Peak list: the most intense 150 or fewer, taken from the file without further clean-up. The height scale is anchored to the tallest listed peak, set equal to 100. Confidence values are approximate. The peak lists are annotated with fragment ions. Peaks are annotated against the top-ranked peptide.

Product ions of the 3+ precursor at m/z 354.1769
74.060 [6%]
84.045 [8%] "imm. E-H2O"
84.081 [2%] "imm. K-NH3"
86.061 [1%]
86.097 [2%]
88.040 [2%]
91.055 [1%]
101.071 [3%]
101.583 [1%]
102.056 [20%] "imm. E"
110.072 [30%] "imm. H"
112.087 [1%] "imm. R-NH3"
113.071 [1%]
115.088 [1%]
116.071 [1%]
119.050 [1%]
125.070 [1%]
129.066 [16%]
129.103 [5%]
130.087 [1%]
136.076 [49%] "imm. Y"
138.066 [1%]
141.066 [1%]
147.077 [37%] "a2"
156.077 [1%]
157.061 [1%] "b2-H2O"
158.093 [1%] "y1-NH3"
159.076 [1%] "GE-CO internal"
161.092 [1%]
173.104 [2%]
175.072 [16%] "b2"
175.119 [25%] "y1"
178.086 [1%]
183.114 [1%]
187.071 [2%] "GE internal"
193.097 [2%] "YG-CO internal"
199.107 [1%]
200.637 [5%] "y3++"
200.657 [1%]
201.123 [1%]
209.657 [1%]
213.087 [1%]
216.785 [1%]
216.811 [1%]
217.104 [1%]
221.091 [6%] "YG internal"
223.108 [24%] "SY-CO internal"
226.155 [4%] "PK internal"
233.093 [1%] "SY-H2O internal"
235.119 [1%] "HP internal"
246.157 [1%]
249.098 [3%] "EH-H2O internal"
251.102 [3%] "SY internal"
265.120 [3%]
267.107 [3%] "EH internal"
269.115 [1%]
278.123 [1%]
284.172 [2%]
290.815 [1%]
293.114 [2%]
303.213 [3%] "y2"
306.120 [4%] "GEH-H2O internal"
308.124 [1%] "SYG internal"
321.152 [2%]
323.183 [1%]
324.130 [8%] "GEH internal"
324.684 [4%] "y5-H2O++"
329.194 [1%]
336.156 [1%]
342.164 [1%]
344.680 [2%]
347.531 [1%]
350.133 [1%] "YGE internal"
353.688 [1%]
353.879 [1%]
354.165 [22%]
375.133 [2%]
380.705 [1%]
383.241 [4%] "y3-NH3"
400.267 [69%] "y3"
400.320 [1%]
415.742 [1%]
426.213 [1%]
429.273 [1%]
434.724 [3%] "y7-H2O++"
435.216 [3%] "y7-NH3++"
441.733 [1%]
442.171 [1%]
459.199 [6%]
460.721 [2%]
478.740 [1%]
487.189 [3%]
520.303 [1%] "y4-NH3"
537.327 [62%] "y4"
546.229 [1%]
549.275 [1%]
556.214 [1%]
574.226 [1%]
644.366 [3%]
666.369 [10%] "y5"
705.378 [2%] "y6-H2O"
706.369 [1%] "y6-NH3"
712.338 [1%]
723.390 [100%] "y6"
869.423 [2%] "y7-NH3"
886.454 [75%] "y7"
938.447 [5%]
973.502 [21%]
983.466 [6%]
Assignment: SSYGEHPKR (prob. 0.99)
Modifications: none
Chemical formula: C45H69N15O15
Precursor mass error: -0.8 ppm
Explained intensity: 80%
Bond coverage: 7 of 8
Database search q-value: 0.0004
Order not shown by the fragments: none

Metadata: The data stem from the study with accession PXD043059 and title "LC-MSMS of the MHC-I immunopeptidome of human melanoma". The sample was sourced from Homo sapiens. Undigested sample; no protease applied. Analysis was carried out on orbitrap.